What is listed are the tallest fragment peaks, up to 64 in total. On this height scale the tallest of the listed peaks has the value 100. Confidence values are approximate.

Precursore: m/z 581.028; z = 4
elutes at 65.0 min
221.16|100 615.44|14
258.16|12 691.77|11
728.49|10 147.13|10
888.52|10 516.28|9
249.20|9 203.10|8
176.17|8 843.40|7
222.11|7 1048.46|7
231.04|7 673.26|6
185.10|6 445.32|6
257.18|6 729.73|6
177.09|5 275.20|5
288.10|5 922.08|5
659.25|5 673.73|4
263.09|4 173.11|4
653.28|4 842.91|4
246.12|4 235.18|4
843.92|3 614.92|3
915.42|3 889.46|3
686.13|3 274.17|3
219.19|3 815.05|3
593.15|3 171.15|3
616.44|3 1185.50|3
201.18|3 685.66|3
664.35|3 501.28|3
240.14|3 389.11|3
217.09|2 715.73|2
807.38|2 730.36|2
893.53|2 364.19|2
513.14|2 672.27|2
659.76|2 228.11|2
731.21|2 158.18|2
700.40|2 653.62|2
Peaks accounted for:
y1: 147.13
y2: 275.20
y4: 445.32
y5: 516.28
y6: 615.44
y7: 728.49
y8: 888.52
y16 2+: 893.53
y17 2+: 922.08
y19 3+: 691.77
b2: 249.20
b3: 364.19
y2-H2O: 257.18
y2-NH3: 258.16
a2: 221.16
y6 iso1: 616.44
y8 iso1: 889.46
Call: TFDDGTADRPYGHC(+57.02)IVAGIQK
How sure: high, 99%
Chemical formula: C100H153N29O33S
Calculated mass: 2320.0906 Da
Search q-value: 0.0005
Protein match: 60S ribosomal protein L27 (AB1Y20_004269, A0AB34J9C9)
Location: 35-55
Organism: Prymnesium parvum
Residues the ladder does not order: T1-F2, T6-H13, G18-I19

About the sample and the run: The sample derives from Prymnesium parvum. Sample conditions: strain: 12B1; material: lyophilized cell pellet; extract: tryptic peptides (urea/SDS lysate). Protein cleavage by trypsin. The fragmentation method was HCD, and the measurements were made on Orbitrap Fusion. Expect fragment mass errors of up to 0.5 m/z.